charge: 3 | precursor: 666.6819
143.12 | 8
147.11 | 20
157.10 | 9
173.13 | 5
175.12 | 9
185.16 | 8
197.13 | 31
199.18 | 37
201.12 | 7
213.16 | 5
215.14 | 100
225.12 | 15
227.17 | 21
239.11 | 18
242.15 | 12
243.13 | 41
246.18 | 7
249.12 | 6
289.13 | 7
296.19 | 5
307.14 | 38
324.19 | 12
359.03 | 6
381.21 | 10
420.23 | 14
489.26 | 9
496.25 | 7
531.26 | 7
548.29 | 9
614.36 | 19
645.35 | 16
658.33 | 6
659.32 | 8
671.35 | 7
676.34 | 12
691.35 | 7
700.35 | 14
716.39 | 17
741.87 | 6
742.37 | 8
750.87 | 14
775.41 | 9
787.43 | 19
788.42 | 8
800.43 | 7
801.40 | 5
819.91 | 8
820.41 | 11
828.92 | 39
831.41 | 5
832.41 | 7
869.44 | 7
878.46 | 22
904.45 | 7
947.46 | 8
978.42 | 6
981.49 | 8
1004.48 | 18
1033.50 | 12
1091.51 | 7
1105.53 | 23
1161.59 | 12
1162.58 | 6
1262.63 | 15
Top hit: ELVGVTHTKEEVQQLC(cam)K - 99%
Modified residues: carbamidomethylation on C16; Molecular formula: C85H144N24O29S; Theoretical neutral mass: 1997.0252 Da; Bond coverage: 14 of 16; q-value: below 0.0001; Species: Phaeodactylum tricornutum; Residues whose order the peaks leave open: E1-L2, G4-V5
Fragment ions:
mz,ion
147.11,y_1
307.14,y_2
420.23,y_3
548.29,y_4
676.34,y_5
775.41,y_6
904.45,y_7
1033.50,y_8
1161.59,y_9
1262.63,y_10
700.35,y_11^2
750.87,y_12^2
828.92,y_14^2
878.46,y_15^2
243.13,b_2
289.13,y_2-H2O
531.26,y_4-NH3
659.32,y_5-NH3
691.35,y_11-H2O^2
741.87,y_12-H2O^2
819.91,y_14-H2O^2
820.41,y_14-NH3^2
869.44,y_15-H2O^2
225.12,b_2-H2O
324.19,b_3-H2O
381.21,b_4-H2O
215.14,a_2
157.10,int. VG
173.13,int. VT-CO
185.16,int. LV-CO
201.12,int. VT
213.16,int. LV
239.11,int. TH
242.15,int. QL
496.25,int. HTKE
742.37,y_12-H2O^2 isotope

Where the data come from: The sample was sourced from Phaeodactylum tricornutum. Digestion enzyme: trypsin. The experiment used Q Exactive Plus as its mass spectrometer.